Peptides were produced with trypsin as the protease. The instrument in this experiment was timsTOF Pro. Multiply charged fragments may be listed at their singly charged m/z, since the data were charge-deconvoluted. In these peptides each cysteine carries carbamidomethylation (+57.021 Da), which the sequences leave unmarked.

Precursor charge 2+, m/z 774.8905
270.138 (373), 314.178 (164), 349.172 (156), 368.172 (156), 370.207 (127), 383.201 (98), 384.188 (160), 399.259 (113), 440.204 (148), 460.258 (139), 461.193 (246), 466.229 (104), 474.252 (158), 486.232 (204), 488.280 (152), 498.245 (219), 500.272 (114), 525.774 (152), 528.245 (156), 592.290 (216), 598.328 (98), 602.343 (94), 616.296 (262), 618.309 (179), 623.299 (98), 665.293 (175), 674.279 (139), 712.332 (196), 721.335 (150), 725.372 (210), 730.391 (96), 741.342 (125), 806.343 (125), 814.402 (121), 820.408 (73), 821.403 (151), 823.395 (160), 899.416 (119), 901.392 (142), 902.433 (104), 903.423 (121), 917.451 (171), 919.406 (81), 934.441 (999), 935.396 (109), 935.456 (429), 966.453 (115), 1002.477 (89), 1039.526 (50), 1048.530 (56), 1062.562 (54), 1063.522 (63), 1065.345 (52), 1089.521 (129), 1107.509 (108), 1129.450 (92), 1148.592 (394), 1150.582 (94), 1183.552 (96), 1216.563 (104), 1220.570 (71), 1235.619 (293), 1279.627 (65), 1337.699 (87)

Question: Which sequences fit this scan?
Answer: VDVSTLNVEDKDSK [confident, 99%]

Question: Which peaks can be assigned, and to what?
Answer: 349.17 [y3], 592.29 [y5], 618.31 [y11^2], 721.34 [y6], 820.41 [y7], 934.44 [y8], 1148.59 [y10], 1235.62 [y11]

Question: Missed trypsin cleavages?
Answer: 1 (after K11).

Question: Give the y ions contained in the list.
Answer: y3, y5, y6, y7, y8, y10 and y11.